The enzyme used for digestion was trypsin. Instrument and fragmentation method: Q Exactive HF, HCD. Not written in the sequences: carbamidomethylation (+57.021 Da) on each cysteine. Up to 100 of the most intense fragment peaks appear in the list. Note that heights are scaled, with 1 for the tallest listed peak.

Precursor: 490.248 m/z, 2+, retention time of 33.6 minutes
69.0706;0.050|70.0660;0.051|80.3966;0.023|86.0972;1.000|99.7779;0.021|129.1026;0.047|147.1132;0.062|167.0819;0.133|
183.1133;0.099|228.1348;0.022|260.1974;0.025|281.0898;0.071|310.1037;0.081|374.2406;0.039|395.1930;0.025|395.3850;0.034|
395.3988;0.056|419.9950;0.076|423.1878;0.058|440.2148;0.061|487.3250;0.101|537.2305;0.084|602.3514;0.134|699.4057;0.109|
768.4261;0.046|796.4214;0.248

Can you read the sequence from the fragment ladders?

Charge 2+ and m/z 490.248 put the neutral mass of the precursor at 978.481 Da.

The y series goes from the C-terminus, and its starting value is water plus a proton (19.018):
y1 147.1132: +128.0954 = K
y2 260.1974: +113.0842 = L/I
y3 374.2406: +114.0432 = N
y4 487.3250: +113.0844 = L/I
y5 602.3514: +115.0264 = D
y6 699.4057: +97.0543 = P
From the last y ion to the intact peptide (MH+): 280.08 = a gap that this step does not resolve

That gives [280.08]PDLNLK; these steps do not settle the rest. Each L may be isoleucine.

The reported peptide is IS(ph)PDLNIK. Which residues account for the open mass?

The gap of 280.08 is IS(ph), calculated 280.082.
Total: 978.479 Da calculated, 978.481 Da from the precursor.

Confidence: 99%
Fragment ions: 70.07 P immonium, 86.10 L/I immonium, 129.10 y_1-H2O, 147.11 y_1, 183.11 b_2-H3PO4, 228.13 internal-LN, 260.20 y_2, 281.09 b_2, 374.24 y_3, 395.19 b_4-H3PO4, 440.21 internal-PDLN, 487.33 y_4, 602.35 y_5, 699.41 y_6, 768.43 y_7-H3PO4